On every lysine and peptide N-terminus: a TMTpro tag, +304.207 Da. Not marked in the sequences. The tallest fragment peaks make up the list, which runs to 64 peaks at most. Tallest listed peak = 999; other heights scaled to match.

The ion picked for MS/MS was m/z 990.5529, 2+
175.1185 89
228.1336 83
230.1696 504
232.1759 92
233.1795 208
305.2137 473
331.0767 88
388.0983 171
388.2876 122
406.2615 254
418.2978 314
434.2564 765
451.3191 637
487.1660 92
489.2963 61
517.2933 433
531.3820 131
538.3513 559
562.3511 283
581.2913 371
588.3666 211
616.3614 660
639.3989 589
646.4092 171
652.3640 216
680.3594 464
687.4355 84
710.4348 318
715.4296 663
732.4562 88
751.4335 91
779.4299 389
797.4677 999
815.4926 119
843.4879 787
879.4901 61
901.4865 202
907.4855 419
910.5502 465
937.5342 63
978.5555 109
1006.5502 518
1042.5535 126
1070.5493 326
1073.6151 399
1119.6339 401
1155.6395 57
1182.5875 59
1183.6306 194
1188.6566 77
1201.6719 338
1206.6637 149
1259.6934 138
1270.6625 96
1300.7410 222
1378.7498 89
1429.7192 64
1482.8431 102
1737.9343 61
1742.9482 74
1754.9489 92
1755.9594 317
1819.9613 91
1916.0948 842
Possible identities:
#1 EM(ox)VVQYISATSK (near certain, 99%)
PTMs: oxidation on M2 | Elemental formula: C75[13C]14H148N16[15N]4O27S | Calculated mass: 1979.0895 Da | Precursor mass error: +0.9 ppm | Intensity explained: 72% | Cleavages seen: 11 of 11 | From protein: Protein diaphanous homolog 2 (Diaph2, O70566) | Organism: Mus musculus
Identified fragments:
175.1185 89 unknown
228.1336 83 internal VQ
230.1696 504 unknown
232.1759 92 unknown
233.1795 208 unknown
305.2137 473 whole tag
331.0767 88 unknown
388.0983 171 unknown
388.2876 122 unknown
406.2615 254 a1
418.2978 314 unknown
434.2564 765 b1
451.3191 637 y1
487.1660 92 unknown
489.2963 61 unknown
517.2933 433 b2-CH4SO
531.3820 131 unknown
538.3513 559 y2
562.3511 283 unknown
581.2913 371 b2
588.3666 211 unknown
616.3614 660 b3-CH4SO
639.3989 589 y3
646.4092 171 unknown
652.3640 216 a3
680.3594 464 b3
687.4355 84 unknown
710.4348 318 y4
715.4296 663 b4-CH4SO
732.4562 88 unknown
751.4335 91 a4
779.4299 389 b4
797.4677 999 y5
815.4926 119 unknown
843.4879 787 b5-CH4SO
879.4901 61 a5
901.4865 202 unknown
907.4855 419 b5
910.5502 465 y6
937.5342 63 unknown
978.5555 109 unknown
1006.5502 518 b6-CH4SO
1042.5535 126 a6
1070.5493 326 b6
1073.6151 399 y7
1119.6339 401 b7-CH4SO
1155.6395 57 a7
1182.5875 59 unknown
1183.6306 194 b7
1188.6566 77 unknown
1201.6719 338 y8
1206.6637 149 b8-CH4SO
1259.6934 138 unknown
1270.6625 96 b8
1300.7410 222 y9
1378.7498 89 b10-CH4SO
1429.7192 64 unknown
1482.8431 102 y11-CH4SO
1737.9343 61 unknown
1742.9482 74 unknown
1754.9489 92 unknown
1755.9594 317 unknown
1819.9613 91 unknown
1916.0948 842 unknown

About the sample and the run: The sample comes from Mus musculus. Recorded for this sample: strain: C57BL/6J; genotype: wild type; mixed in run: ages 6, 15, 24 and 30 months. The protease here was trypsin. Spectrometer: Orbitrap Fusion Lumos.